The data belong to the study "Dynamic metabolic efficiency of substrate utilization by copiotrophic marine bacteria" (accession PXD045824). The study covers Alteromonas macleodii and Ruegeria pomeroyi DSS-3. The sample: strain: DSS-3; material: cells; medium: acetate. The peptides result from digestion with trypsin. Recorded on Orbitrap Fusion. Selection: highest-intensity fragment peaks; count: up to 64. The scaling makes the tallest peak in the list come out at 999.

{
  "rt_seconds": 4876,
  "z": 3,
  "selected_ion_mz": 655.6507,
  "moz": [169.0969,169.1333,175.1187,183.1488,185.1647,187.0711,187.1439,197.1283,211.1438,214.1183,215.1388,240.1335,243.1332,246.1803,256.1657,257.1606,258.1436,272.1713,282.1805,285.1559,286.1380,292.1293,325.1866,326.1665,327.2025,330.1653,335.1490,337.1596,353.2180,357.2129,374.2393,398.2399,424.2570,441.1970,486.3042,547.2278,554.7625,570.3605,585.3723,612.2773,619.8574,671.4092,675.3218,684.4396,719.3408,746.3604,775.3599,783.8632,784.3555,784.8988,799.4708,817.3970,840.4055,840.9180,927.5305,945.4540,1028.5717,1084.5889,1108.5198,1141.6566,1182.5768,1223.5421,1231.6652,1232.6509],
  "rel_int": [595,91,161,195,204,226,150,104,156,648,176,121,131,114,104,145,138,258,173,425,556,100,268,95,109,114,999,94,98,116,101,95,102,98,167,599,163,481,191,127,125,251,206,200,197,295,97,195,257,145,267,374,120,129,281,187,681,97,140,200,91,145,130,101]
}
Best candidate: ADVIETLDYQAAKPDC(cam)R
Certainty: secure
Alternative assignments: -
Calculated monoisotopic mass: 1963.9309 Da; Organism: Ruegeria pomeroyi; Stretches of unproven order: A1-D2, T6-L7, P14-D15
Interpreted peaks: 175.12 y1 +R, 335.15 y2 +C(cam), 547.23 y4 +PD, 675.32 y5 +K, 746.36 y6 +A, 817.40 y7 +A, 945.45 y8 +Q, 1108.52 y9 +Y, 554.76 y9++, 1223.54 y10 +D, 612.28 y10++, 719.34 y12++ +TL, 783.86 y13++ +E, 840.41 y14++ +I, 187.07 b2 +AD, 286.14 b3 +V, 258.14 a3, 330.17 int(TLD)
Another precursor seems to contribute: APITQDVVTIPR (2+), giving 169.10 b2, 272.17 y2, 282.18 b3, 486.30 y4, 585.37 y5, 684.44 y6, 799.47 y7, 927.53 y8, 1028.57 y9, 1141.66 y10